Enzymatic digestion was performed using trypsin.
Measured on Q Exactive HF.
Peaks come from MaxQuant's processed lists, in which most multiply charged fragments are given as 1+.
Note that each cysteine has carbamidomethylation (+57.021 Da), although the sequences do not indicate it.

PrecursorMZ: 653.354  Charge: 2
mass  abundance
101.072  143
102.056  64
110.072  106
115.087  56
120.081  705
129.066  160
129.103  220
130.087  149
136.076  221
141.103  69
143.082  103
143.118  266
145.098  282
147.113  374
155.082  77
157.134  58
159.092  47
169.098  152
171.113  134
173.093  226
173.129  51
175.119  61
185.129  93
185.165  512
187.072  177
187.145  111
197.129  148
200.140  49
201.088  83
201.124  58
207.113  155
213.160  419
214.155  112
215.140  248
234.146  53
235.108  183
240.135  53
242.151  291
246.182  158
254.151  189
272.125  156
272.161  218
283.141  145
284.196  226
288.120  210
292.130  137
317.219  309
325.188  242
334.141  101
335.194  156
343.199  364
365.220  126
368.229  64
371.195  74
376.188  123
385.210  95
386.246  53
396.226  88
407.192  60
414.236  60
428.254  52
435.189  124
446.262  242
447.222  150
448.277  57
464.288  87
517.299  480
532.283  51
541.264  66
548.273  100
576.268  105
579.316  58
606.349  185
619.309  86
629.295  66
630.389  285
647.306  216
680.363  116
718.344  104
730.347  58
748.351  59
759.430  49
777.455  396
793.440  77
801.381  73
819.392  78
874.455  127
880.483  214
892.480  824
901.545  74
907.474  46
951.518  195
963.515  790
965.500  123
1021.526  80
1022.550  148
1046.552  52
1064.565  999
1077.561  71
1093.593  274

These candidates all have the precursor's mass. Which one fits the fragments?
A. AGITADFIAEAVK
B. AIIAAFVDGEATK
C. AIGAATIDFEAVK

Candidate A, AGITADFIAEAVK.

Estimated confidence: confident
Ions assigned:
y10	1064.565
y8	892.480
y9	963.515
immonium F	120.081
y5	517.299
y7	777.455
y1	147.113
b4	343.199
y3	317.219
b3	242.151
y6	630.389
internal TA-CO	145.098
internal GI-CO	143.118
internal IT	215.140
b4-H2O	325.188
y4	446.262
internal TA	173.093
y1-H2O	129.103
internal GIT	272.161
internal TAD	288.120
internal GIT-H2O	254.151
internal AD	187.072
b2	129.066
y2	246.182
internal AEA	272.125
internal ADFI	447.222
y1-NH3	130.087
internal IT-H2O	197.129
a2	101.072
internal GI	171.113
internal TADF	435.189
internal DFI	376.188
a3	214.155
internal IT-CO	187.145
internal ADF	334.141
internal IAEA	385.210
internal IA	185.129
b5-H2O	396.226
internal AE	201.088
internal TA-H2O	155.082
internal AEAV	371.195
immonium E	102.056
b5	414.236
internal IA-CO	157.134
y10-H2O	1046.552
y4-H2O	428.254